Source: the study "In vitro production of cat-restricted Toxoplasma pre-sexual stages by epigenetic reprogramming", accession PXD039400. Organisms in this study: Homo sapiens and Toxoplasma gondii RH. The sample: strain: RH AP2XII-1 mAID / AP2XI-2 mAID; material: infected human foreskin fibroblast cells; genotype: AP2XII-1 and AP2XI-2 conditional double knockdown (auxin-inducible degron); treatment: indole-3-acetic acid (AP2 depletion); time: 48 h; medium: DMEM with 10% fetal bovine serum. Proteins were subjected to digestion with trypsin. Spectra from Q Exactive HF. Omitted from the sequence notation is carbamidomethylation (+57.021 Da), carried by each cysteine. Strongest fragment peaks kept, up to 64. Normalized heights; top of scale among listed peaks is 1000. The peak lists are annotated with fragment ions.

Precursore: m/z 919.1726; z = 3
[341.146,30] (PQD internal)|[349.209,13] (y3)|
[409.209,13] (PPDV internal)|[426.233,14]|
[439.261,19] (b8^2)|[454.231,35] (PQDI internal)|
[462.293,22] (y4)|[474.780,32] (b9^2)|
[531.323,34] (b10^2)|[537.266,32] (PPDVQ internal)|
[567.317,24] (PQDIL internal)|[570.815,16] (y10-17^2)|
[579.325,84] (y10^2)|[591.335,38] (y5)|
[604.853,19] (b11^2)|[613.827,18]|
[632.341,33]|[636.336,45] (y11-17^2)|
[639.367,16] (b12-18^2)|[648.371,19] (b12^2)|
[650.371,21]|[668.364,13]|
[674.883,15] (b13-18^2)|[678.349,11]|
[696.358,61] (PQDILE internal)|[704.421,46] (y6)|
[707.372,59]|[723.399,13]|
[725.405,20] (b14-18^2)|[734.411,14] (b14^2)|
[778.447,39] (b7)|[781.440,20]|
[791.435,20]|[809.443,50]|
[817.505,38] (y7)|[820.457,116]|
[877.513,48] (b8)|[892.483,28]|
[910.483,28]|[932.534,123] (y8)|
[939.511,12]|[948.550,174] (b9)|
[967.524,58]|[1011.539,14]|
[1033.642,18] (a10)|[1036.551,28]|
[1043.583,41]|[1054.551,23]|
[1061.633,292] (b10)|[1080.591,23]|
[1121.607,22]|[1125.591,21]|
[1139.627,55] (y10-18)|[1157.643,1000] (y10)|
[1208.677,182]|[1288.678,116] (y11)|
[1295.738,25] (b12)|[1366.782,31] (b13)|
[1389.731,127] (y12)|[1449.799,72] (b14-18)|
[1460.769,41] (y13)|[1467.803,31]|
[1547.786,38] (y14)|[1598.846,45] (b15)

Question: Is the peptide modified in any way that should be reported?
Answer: None.

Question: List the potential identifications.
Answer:
1. KLPPDVQVALFSATMPQDILELTTK: very strong

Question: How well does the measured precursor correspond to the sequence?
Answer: From the calculated m/z, 919.1699, an error of +3.0 ppm follows.

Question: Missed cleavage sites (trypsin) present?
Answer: Cleavage did not occur after K1; the total is 1.

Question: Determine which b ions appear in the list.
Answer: b7, b8, b9, b10, b11, b12, b13, b14 and b15.